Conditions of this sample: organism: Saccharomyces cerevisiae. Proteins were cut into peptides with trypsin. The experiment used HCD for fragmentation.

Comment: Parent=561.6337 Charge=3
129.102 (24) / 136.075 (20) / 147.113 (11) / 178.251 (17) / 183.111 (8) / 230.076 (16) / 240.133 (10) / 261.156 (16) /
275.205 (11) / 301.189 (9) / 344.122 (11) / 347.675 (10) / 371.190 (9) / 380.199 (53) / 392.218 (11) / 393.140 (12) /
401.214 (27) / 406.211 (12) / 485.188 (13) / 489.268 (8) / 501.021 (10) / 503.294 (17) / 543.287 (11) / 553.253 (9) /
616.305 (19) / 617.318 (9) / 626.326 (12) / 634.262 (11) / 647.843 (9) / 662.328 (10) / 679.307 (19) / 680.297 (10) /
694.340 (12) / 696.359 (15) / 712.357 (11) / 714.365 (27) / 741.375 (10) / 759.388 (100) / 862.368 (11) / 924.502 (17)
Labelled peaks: y1 147.113; y2 275.205; y5 662.328; y6 759.388; y6^2+ 380.199; b6 714.365; b7^2+ 406.211; b8 924.502; y1-18 129.102; y6-18 741.375; y6-18^2+ 371.190; b6-18 696.359; internal PEEE 485.188
Top candidate: EVEKEVPIPEEEKK
Estimated probability: 90%
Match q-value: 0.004 | Measured neutral mass: 1681.879 Da